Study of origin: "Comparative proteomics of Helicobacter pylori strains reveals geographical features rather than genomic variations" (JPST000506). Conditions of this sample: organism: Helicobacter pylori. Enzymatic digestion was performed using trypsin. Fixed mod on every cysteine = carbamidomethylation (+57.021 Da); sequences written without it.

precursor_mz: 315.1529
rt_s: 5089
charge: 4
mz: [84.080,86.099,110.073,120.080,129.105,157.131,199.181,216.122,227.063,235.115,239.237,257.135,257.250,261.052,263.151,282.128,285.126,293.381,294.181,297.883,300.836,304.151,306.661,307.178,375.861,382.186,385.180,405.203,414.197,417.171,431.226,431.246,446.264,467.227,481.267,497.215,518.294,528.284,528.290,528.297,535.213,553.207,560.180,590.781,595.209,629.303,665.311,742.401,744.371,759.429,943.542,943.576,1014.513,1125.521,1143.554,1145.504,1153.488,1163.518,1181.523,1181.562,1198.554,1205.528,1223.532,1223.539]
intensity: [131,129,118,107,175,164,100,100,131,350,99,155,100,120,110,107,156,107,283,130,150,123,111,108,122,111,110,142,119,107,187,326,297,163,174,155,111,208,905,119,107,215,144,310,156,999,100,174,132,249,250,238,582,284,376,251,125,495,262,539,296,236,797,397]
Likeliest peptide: NENRDTPHFK (confidence 99%)
Modified residues: none
Calculated monoisotopic mass: 1256.5898 Da
Explained intensity: 32%
Backbone bonds with an ion: 6 of 9
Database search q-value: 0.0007
Ions assigned: parent^2 = 629.30 | y_4 = 528.29 | y_8 = 1014.51 | y_9 = 1143.55 | y_3 = 431.25 | y_2 = 294.18 | b_4-17 = 497.22 | y_6 = 744.37 | immonium K-17 = 84.08 | b_2-17 = 227.06 | immonium H = 110.07 | y_5-17^2 = 306.66 | int PHF = 382.19 | immonium F = 120.08 | y_3^2 = 216.12